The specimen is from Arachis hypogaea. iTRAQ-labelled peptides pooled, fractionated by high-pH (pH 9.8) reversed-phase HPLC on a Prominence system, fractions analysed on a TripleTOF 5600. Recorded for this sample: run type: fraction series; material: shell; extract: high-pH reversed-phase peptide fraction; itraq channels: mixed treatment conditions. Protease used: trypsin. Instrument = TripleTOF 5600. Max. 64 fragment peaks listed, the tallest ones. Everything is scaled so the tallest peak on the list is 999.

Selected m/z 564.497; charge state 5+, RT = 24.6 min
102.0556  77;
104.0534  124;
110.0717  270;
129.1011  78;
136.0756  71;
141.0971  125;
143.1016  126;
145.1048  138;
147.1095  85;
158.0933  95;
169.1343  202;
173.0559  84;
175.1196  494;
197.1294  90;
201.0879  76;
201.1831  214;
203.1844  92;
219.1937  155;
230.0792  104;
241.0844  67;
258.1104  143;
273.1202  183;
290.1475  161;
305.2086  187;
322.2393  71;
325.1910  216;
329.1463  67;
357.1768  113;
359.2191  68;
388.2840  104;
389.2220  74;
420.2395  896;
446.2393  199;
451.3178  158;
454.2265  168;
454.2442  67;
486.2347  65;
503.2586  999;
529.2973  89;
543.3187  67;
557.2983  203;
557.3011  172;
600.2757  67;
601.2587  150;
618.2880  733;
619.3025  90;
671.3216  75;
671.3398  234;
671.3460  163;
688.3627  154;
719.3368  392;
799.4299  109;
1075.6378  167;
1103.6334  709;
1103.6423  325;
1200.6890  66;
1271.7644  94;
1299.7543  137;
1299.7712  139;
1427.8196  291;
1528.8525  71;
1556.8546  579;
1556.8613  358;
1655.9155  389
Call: (itraq8)-DHNK(itraq8)PVQEVIAEMTN(deam)GGVDR
Confidence: 99%
Modifications: an iTRAQ 8-plex tag on the N-terminus, an iTRAQ 8-plex tag on K4 and deamidation on N15 | Chemical formula: C105[13C]14H196N34[15N]2O40S | Bond coverage: 16 of 19 | Measured neutral mass: 2817.449 Da
Peak identities: 102.0556 Imm-E, 104.0534 Imm-M, 110.0717 Imm-H, 158.0933 y1-17, 169.1343 internal PV-28, 173.0559 internal N(deam)G, 175.1196 y1, 197.1294 internal PV, 201.0879 internal AE, 230.0792 internal N(deam)GG, 258.1104 internal QE, 273.1202 y2-17, 290.1475 y2, 329.1463 internal N(deam)GGV, 357.1768 internal VQE, 389.2220 y3, 420.2395 b1, 446.2393 y4, 486.2347 y5-17, 503.2586 y5, 529.2973 a2, 543.3187 b4-18^2, 557.2983 b2, 600.2757 y6-18, 601.2587 y6-17, 618.2880 y6, 671.3398 b3, 719.3368 y7, 1103.6423 b4, 1200.6890 b5, 1271.7644 a6, 1299.7712 b6, 1427.8196 b7, 1556.8613 b8, 1655.9155 b9